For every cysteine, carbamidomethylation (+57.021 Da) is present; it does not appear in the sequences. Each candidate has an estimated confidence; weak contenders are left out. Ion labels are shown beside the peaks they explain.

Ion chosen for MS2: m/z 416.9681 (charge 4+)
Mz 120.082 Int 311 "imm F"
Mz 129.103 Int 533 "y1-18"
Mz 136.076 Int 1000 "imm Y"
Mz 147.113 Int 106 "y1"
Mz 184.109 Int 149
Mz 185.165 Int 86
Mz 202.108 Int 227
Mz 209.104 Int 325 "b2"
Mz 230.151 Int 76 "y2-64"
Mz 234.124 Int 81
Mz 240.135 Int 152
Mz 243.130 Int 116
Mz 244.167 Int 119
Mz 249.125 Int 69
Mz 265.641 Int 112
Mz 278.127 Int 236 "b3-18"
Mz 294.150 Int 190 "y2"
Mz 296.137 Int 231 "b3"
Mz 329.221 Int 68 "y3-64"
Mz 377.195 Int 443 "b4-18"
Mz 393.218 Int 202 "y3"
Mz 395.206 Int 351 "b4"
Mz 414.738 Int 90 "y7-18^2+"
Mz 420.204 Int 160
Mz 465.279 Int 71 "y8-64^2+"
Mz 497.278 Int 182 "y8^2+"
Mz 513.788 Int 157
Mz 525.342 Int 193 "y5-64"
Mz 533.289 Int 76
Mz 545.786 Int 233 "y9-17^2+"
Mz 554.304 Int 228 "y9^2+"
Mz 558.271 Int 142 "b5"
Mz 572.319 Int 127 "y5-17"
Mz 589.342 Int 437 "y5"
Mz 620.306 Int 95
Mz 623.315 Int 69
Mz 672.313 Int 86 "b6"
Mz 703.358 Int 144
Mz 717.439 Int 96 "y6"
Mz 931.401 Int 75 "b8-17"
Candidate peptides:
1. AHSVYNFEKPVVM[Oxidation]K (prob. 0.99)
Elemental formula: C76H117N19O21S
Error: +2.4 ppm
Matched intensity: 77%
Bonds covered: 10 of 13
Precursor neutral mass: 1663.843 Da
Order not shown by the fragments: A1-H2, F7-E8, P10-V11

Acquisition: The sample material stems from Homo sapiens. The enzyme used for digestion was trypsin. The experiment used HCD for fragmentation.